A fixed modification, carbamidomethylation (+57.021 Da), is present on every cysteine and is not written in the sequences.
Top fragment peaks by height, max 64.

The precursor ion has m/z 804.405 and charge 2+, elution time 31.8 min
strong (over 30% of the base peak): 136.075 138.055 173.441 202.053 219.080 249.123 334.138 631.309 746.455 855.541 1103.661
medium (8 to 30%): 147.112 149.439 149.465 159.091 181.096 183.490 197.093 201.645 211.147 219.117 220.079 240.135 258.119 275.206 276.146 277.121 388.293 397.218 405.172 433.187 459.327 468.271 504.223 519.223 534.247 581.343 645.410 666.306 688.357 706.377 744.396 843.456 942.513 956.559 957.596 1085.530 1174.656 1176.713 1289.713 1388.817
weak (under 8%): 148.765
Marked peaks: 147.112 y1 | 534.247 y5 | 631.309 y6 | 744.396 y7 | 843.456 y8 | 942.513 y9 | 277.121 b2 | 334.138 b3 | 405.172 b4 | 519.223 b5 | 249.123 a2 | 136.075 Y immonium
Ranked matches:
1. [+26.0157]-SYGANFVVLPSGNEK (highly likely, 90%)
Calculated mass: 1606.7991 Da
Explained intensity: 26%
Bond coverage: 10 of 14
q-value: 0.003
Protein's organism: Fusobacterium nucleatum
Precursor neutral mass: 1606.795 Da

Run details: Sample: Fusobacterium nucleatum subsp. nucleatum ATCC 23726. The sample: strain: ATCC 23726. The proteins were cleaved with trypsin. Recorded with HCD fragmentation (instrument: Orbitrap Fusion).